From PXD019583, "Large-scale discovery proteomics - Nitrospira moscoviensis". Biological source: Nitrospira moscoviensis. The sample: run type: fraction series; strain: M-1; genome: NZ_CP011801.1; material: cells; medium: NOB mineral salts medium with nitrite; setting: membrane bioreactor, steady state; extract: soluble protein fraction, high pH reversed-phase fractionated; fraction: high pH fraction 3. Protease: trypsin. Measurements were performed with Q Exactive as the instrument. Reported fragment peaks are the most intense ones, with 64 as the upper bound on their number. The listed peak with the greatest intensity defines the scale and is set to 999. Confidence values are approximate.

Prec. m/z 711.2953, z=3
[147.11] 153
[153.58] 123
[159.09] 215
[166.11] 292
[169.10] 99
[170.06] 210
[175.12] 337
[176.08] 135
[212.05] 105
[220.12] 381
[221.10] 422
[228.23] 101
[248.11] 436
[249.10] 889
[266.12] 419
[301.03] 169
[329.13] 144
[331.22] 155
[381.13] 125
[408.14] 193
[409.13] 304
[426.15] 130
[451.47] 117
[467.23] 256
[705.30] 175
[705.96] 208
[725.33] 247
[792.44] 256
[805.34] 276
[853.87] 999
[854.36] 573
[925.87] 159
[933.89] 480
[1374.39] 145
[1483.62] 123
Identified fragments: 159.09 [immonium W]; 166.11 [y2(2+)]; 175.12 [y1]; 248.11 [b2-H2O]; 249.10 [b2-NH3]; 266.12 [b2]; 329.13 [internal PC(cam)A]; 331.22 [y2]; 408.14 [b3-H2O]; 409.13 [b3-NH3]; 426.15 [b3]; 467.23 [y7(2+)]; 705.30 [prec-H2O(3+)]; 725.33 [y12(2+)]; 805.34 [y13(2+)]; 853.87 [y14(2+)]; 933.89 [y15(2+)]
Leading candidate: QHC(cam)PC(cam)AAC(cam)VDEWTGERR (prob. 90%)
PTMs: carbamidomethylation on C3, carbamidomethylation on C5 and carbamidomethylation on C8
Formula: C85H130N30O29S3
Monoisotopic mass: 2130.8782 Da
Precursor mass error: -6.6 ppm
Explained intensity: 62%
Bonds covered: 7 of 16
Neutral mass: 2130.864 Da